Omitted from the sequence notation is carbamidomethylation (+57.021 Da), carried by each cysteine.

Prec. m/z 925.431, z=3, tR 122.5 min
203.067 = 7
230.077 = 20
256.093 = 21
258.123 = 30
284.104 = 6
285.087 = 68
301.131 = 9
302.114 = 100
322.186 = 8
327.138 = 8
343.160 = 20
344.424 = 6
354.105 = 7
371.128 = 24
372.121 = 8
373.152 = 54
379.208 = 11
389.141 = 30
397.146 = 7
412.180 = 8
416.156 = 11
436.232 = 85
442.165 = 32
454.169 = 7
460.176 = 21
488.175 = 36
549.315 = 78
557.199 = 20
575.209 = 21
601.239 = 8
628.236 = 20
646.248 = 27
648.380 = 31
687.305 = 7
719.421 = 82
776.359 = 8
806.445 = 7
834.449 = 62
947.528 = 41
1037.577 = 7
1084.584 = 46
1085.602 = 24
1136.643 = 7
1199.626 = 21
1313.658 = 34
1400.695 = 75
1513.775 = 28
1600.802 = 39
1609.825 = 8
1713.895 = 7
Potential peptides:
* DAWDSAWNDLSLSNDHLDAVIGGFR (fairly high)
PTMs: none
Share of listed intensity explained: 76%
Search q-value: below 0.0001
Peaks accounted for: 203.067 (internal DS), 230.077 (internal ND), 258.123 (internal AW), 301.131 (internal WN), 302.114 (internal WD), 322.186 (y2), 343.160 (internal NDL), 373.152 (b3), 379.208 (y3), 416.156 (internal WND), 436.232 (y4), 454.169 (internal SNDH), 488.175 (b4), 549.315 (y5), 557.199 (b5-H2O), 575.209 (b5), 628.236 (b6-H2O), 646.248 (b6), 648.380 (y6), 719.421 (y7), 834.449 (y8), 947.528 (y9), 1084.584 (y10), 1199.626 (y11), 1313.658 (y12), 1400.695 (y13), 1513.775 (y14), 1600.802 (y15), 1713.895 (y16)

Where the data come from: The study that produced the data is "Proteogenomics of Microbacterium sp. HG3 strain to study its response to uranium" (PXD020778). Biological source: Microbacterium sp. Conditions of this sample: strain: HG3. Digestion protease: trypsin. The mass spectrometer was Q Exactive HF.